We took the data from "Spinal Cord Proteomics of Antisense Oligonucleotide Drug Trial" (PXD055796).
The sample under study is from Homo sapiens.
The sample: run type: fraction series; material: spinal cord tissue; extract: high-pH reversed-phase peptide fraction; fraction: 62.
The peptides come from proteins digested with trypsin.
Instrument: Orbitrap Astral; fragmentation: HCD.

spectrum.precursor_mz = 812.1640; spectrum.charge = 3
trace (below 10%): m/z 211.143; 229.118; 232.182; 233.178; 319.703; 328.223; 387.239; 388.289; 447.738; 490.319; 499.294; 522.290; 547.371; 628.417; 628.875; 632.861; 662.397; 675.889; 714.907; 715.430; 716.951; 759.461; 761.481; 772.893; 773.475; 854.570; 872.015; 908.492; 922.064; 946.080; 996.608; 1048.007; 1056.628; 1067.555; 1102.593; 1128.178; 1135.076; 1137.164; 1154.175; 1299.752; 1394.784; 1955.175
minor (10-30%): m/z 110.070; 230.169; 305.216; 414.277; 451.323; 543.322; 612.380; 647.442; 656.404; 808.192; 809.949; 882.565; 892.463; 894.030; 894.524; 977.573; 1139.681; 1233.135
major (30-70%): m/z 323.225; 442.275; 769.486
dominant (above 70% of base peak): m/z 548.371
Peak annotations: tag ion (305.216); y(1) (451.323); y(2) (548.371); y(3) (647.442); y(4) (761.481); b(11)^2 (894.524)
Likeliest peptide: (tmtpro)-VDLK(tmtpro)GPQIDVNVPK(tmtpro)
P(correct): 0.90
Other candidates: -
Chemical formula: C92[13C]21H191N21[15N]6O30
Monoisotopic mass: 2433.4777 Da
Mass error: -3.1 ppm
Backbone bonds with an ion: 4 of 13
Protein: Protein AHNAK2 (AHNAK2, Q8IVF2)
Position in protein: 4394-4407
Species: Homo sapiens
Neutral mass: 2433.470 Da
Order taken from the database: V1-V10